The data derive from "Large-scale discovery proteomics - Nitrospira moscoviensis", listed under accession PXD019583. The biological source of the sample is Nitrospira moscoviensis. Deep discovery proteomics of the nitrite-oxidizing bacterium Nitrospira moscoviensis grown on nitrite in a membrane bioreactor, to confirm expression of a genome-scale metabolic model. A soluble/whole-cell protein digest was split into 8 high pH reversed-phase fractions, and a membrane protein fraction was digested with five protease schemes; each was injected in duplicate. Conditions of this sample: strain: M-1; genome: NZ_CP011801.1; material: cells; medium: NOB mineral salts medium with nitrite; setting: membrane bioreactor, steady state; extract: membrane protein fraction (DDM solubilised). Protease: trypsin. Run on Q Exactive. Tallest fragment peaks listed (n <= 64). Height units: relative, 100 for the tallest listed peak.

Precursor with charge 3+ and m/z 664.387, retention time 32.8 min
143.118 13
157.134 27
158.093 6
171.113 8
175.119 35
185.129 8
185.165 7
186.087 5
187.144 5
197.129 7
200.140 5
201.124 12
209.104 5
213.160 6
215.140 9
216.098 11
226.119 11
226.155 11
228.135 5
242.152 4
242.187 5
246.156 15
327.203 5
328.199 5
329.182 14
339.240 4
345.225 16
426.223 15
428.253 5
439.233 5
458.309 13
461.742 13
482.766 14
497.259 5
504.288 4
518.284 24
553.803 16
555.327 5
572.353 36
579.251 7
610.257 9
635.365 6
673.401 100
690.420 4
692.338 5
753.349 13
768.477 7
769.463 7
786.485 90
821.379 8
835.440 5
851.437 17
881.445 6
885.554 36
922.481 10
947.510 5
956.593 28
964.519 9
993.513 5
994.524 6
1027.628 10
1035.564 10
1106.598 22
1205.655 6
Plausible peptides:
* LKHANATDLAAVLTNLVAR: 99%
Theoretical neutral mass: 1990.1324 Da; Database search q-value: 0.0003; Organism: Nitrospira moscoviensis; Observed mass: 1990.139 Da
Annotation: internal AV-CO (143.12), internal LA-CO (157.13), y1-NH3 (158.09), internal AV (171.11), y1 (175.12), internal LA (185.13), internal VL-CO (185.17), internal AN (186.09), internal LT-CO (187.14), internal LT-H2O (197.13), internal NL-CO (200.14), internal HA (209.10), internal VL (213.16), internal LT (215.14), internal TN (216.10), internal NL (228.14), internal AAV (242.15), b2 (242.19), y2 (246.16), internal NLV (327.20), y3-NH3 (328.20), internal LTN (329.18), y3 (345.23), b8²⁺ (426.22), internal VLTN (428.25), y4 (458.31), b9²⁺ (482.77), b10²⁺ (518.28), b11²⁺ (553.80), y5-NH3 (555.33), y5 (572.35), b6 (635.37), y6 (673.40), y7-H2O (768.48), y7-NH3 (769.46), y7 (786.49), b8 (851.44), y8 (885.55), y9 (956.59), b9 (964.52), y10 (1027.63), b10 (1035.56), b11 (1106.60), b12 (1205.66)